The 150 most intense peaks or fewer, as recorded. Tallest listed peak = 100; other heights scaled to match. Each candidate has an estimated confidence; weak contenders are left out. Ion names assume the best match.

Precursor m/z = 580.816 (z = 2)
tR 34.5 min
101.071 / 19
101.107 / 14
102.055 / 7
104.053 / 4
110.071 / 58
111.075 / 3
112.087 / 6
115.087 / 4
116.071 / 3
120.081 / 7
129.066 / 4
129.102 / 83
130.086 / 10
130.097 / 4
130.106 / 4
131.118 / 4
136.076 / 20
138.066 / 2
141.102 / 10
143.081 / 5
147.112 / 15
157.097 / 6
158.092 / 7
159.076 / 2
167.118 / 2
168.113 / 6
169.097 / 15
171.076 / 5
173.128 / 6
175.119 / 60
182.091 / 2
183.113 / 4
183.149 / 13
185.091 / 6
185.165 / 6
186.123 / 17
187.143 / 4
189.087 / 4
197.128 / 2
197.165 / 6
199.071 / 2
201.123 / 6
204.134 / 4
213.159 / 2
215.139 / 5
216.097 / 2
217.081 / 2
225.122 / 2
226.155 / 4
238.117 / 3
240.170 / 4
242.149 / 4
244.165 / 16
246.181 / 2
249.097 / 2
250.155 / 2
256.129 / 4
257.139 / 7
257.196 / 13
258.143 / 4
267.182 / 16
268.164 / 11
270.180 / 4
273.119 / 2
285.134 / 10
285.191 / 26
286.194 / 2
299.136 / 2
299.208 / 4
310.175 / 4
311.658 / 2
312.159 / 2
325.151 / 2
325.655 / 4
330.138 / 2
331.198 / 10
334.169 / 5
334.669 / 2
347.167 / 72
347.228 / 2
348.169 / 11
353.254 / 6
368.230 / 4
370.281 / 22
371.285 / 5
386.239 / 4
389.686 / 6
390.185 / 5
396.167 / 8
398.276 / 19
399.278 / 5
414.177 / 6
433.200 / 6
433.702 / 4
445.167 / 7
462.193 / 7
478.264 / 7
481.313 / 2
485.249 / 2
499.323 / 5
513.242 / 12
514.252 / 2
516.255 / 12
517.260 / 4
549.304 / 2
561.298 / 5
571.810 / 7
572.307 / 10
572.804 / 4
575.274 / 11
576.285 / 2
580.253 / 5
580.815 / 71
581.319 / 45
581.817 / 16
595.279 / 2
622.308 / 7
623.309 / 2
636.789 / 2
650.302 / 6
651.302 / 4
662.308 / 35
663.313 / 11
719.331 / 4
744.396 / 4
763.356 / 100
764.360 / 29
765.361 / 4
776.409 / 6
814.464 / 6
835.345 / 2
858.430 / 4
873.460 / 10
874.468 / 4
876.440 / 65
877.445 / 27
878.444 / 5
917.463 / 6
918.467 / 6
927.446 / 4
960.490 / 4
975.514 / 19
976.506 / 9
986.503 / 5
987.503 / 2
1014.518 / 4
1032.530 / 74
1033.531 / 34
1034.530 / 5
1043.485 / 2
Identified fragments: 175.119: y1 +R; 347.167: y3 +GD; 462.193: y4 +D; 575.274: y5 +L; 662.308: y6 +S; 763.356: y7 +T; 876.440: y8 +I; 975.514: y9 +V; 1032.530: y10 +G; 186.123: b2 +KG; 285.191: b3 +V; 398.276: b4 +I; 499.323: b5 +T; 814.464: b8 +SLD; 158.092: y1-NH3; 273.119: y2-NH3; 330.138: y3-NH3; 445.167: y4-NH3; 858.430: y8-H2O; 1014.518: y10-H2O; 168.113: b2-H2O; 169.097: b2-NH3; 267.182: b3-H2O; 268.164: b3-NH3; 481.313: b5-H2O; 485.249: b10-NH3(2+); 101.107: a1; 257.196: a3; 370.281: a4; 571.810: precursor-H2O(2+); 572.307: precursor-NH3(2+); 580.815: precursor(2+); 129.102: internal GV-CO; 157.097: internal GV; 171.076: internal TS-H2O; 173.128: internal SL-CO; 183.113: internal SL-H2O; 185.165: internal VI-CO; 187.143: internal IT-CO; 189.087: internal TS; 197.128: internal IT-H2O; 201.123: internal SL; 213.159: internal VI; 215.139: internal IT; 270.180: internal GVI; 112.087: imm(R-NH3); 130.106: internal GV-CO+i; 286.194: b3+i; 348.169: y3+i; 371.285: a4+i; 399.278: b4+i; 572.804: precursor-NH3(2+)+i; 581.319: precursor(2+)+i; 581.817: precursor(2+)+2i; 663.313: y6+i; 764.360: y7+i; 765.361: y7+2i; 877.445: y8+i; 878.444: y8+2i; 1033.531: y10+i; 1034.530: y10+2i
Sequence: KGVITSLDGDR
Assignment confidence: very strong, 99%
PTMs: none; Theoretical neutral mass: 1159.6197 Da; Matched intensity: 68%; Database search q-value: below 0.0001

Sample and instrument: The material is from Drosophila melanogaster. Proteins were digested with trypsin. Instrument and fragmentation method: Q Exactive, HCD.